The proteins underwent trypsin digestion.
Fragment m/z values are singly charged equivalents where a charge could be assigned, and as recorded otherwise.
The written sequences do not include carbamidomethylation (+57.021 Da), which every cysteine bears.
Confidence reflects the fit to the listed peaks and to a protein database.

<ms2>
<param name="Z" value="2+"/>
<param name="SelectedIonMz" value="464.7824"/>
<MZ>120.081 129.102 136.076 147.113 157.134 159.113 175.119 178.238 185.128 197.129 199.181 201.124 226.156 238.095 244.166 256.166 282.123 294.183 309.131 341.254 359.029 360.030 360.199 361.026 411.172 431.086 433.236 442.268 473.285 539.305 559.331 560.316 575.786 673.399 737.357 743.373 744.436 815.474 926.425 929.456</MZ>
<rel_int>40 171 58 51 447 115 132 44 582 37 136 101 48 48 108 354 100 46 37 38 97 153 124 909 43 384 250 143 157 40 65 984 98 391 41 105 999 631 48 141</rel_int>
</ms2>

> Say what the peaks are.
175.119 [y1]; 360.199 [y3]; 473.285 [y4]; 560.316 [y5]; 673.399 [y6]; 744.436 [y7]; 815.474 [y8]; 185.128 [b2]; 256.166 [b3]; 157.134 [a2]; 201.124 [int(IS)]

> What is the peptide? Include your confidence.
IAAISIANR
Match confidence: high, 99%

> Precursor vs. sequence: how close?
Against the calculated m/z of 464.7824, the error is +0.1 ppm.